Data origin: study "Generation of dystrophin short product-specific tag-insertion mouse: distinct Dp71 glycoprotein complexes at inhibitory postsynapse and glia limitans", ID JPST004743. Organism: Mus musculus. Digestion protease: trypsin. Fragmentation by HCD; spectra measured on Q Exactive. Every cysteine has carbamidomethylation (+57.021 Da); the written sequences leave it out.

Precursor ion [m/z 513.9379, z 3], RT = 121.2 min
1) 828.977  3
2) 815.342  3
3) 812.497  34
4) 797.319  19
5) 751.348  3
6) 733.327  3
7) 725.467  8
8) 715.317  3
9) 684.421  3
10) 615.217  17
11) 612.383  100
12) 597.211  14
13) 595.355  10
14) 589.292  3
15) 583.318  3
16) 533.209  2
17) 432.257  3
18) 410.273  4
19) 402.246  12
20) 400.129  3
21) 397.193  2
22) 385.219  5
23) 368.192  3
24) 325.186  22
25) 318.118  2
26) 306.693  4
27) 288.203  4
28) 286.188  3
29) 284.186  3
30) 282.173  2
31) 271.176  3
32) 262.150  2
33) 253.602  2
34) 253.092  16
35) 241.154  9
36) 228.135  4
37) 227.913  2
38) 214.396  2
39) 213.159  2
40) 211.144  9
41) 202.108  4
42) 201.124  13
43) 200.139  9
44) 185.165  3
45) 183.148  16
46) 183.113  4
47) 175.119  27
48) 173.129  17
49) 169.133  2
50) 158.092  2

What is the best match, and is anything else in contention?
HDM(ox)NTLSLPLNIR
Estimated confidence: confident, 99%
Alternative assignments: none

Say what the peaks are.
y1-NH3+ 158.092
int LS-CO 173.129
y1+ 175.119
int LS-H2O 183.113
int LP-CO 183.148
int LN-CO 200.139
int LS 201.124
int LP 211.144
int LN 228.135
b2+ 253.092
y2-NH3+ 271.176
y2+ 288.203
y5++ 306.693
int PLN 325.186
y3-NH3+ 385.219
b3+ 400.129
y3+ 402.246
y5-NH3+ 595.355
b5-H2O+ 597.211
y5+ 612.383
b5+ 615.217
y6+ 725.467
b7-H2O+ 797.319
y7+ 812.497
b7+ 815.342